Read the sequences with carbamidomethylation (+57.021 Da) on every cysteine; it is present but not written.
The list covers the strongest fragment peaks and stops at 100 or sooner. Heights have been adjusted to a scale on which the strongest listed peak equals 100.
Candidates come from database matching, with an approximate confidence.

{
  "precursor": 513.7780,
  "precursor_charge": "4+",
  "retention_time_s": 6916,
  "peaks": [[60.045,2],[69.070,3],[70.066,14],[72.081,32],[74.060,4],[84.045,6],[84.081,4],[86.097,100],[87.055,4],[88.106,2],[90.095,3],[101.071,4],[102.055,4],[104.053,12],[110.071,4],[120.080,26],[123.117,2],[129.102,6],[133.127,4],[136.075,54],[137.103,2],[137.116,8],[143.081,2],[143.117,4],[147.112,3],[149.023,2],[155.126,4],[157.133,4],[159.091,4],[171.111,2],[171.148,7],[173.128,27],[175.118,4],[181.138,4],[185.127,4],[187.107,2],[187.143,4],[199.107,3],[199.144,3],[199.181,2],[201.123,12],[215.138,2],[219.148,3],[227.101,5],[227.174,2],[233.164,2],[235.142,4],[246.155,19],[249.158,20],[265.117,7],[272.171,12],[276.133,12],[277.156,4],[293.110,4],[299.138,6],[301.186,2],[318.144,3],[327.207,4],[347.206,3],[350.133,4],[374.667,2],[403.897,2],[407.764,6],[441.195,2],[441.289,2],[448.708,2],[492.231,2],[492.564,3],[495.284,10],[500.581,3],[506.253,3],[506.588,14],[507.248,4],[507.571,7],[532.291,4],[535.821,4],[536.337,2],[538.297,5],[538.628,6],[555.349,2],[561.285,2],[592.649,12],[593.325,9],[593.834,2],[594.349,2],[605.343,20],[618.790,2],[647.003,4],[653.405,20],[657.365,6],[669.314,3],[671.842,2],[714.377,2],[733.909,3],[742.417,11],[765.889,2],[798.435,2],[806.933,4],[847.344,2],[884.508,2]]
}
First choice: LYYEGLQDKLAQIRDAR
Est. probability: 99%
Mods: none
Formula: C91H146N26O28
Calculated mass: 2051.0800 Da
Mass error: +1.4 ppm
Intensity explained: 40%
Bonds covered: 8 of 16
Taxon: Homo sapiens
Neutral mass: 2051.083 Da
Residues the ladder does not order: G5-L6, Q7-D8, K9-D15
Peak labels:
| m/z | ion |
|---|---|
| 175.12 | y1 |
| 246.16 | y2 |
| 535.82 | y9^2+ |
| 657.37 | y11^2+ |
| 742.42 | y13^2+ |
| 495.28 | y13^3+ |
| 806.93 | y14^2+ |
| 538.30 | y14^3+ |
| 592.65 | y15^3+ |
| 647.00 | y16^3+ |
| 277.16 | b2 |
| 733.91 | y13-NH3^2+ |
| 249.16 | a2 |
| 350.13 | int. YEG |
| 84.05 | immonium E-H2O |
| 84.08 | immonium K-NH3 |
| 86.10 | immonium L/I |
| 101.07 | immonium Q |
| 102.06 | immonium E |
| 136.08 | immonium Y |
| 538.63 | y14^3+ M+1 |

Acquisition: Source organism: Homo sapiens. Experimental condition: strain: U2OS; material: cells; method: SILAC labelling, Q Exactive. The proteins were cleaved with trypsin. These are HCD spectra.